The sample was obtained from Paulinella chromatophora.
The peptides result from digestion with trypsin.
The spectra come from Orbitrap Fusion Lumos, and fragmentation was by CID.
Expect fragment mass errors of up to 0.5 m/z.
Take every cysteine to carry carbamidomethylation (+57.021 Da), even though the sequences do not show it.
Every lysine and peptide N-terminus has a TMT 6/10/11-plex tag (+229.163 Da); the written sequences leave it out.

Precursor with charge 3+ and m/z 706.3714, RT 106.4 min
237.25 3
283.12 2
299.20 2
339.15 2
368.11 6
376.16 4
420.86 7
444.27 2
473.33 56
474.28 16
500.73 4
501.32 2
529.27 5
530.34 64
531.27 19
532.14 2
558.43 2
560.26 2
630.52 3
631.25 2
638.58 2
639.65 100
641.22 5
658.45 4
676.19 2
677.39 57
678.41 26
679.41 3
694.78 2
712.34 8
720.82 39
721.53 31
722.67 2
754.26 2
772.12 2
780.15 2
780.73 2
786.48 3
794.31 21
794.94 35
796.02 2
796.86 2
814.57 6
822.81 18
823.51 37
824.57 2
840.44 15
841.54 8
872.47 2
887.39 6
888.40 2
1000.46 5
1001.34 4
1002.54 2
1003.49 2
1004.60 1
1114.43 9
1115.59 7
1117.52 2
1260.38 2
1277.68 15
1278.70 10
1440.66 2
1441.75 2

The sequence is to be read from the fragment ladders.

The precursor has m/z 706.3714 and charge 3+, which gives a neutral mass of 2116.092 Da.

Here is the y series, read from the C-terminus and starting from water plus a proton (19.018):
y1 376.16: +357.14 = K(+229.16)
y2 473.33: +97.17 = P
y3 530.34: +57.01 = G
y4 677.39: +147.05 = F
y5 840.44: +163.05 = Y
y6 1003.49: +163.05 = Y
y7 1117.52: +114.03 = N
The gap from the last y ion to the whole peptide (MH+) is 999.58, which corresponds to a stretch that the mass alone does not identify

Starting from a proton (1.007), the b series reads from the N-terminus:
b 529.27: +528.26 = a gap that fits L/I + W, after taking off the terminal +229.16 (order open)
b 658.45: +129.18 = E
b 887.39: +228.94 = a gap that fits D + N, or Q + T (order open)
b 1000.46: +113.07 = L/I
b 1114.43: +113.97 = N
b 1277.68: +163.25 = Y
b 1440.66: +162.98 = Y

That gives <gap 528.26>E<gap 228.94>LNYYFGPK; these steps do not settle the rest. Mass does not tell L from I, so L stands for either.

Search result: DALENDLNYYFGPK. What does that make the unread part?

[TMT6plex]-DAL accounts for the 528.26 gap (calc. 528.311).
ND accounts for the 228.94 gap (calc. 229.070).
Total: 2116.088 Da calculated, 2116.092 Da from the precursor.

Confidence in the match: near certain
Annotation:
y2^2: 237.25
y1: 376.16
y5^2: 420.86
y2: 473.33
y2 13C: 474.28
b7^2: 500.73
b3: 529.27
y3: 530.34
y3 13C: 531.27
b9^2: 639.65
b4: 658.45
y4: 677.39
y4 13C: 678.41
b10^2: 720.82
b11^2: 794.31
y11^2: 794.94
b12^2: 822.81
y5: 840.44
y5 13C: 841.54
b6: 887.39
b6 13C: 888.40
b7: 1000.46
b7 13C: 1001.34
y6: 1003.49
y6 13C: 1004.60
b8: 1114.43
b8 13C: 1115.59
y7: 1117.52
b9: 1277.68
b9 13C: 1278.70
b10: 1440.66
y10-H2O: 1441.75